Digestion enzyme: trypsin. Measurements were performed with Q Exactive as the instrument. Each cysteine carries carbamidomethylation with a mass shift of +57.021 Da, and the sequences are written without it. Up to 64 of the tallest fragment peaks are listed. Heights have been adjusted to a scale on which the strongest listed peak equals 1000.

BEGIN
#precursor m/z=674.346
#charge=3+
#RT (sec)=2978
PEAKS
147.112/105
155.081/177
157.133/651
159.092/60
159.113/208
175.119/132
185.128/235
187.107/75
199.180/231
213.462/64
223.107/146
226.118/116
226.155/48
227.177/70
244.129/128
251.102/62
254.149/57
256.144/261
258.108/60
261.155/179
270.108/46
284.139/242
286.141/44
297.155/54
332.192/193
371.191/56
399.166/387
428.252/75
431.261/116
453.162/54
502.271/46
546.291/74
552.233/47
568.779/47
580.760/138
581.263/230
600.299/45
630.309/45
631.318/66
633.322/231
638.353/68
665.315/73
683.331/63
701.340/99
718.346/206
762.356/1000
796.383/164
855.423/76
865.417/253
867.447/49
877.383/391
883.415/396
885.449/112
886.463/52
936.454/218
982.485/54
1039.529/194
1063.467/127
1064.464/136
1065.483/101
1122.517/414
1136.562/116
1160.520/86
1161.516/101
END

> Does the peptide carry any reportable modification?
No modification to report.

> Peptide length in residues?
Its length is 20 residues.

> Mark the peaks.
{"147.112": "y1", "157.133": "a2", "185.128": "b2", "244.129": "y2-NH3", "254.149": "int PGV", "261.155": "y2", "286.141": "int LGD", "332.192": "y3", "371.191": "b4", "428.252": "int IADK", "431.261": "y4", "453.162": "int SYSD", "546.291": "y5", "568.779": "y11 2+", "633.322": "y6", "796.383": "y7", "865.417": "y8-H2O", "867.447": "b9-H2O", "883.415": "y8", "982.485": "y9", "1039.529": "b11", "1136.562": "y11"}

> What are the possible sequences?
* AIADKLGDTPGVSYSDVANK (0.99)

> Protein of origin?
Vacuolar protein sorting-associated protein 16 homolog (DPMN_074824, A0A9D3YFQ0), residues 491 to 510 (not unique: other genes encoding it, 1).

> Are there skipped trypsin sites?
Yes; the enzyme missed 1, after K5.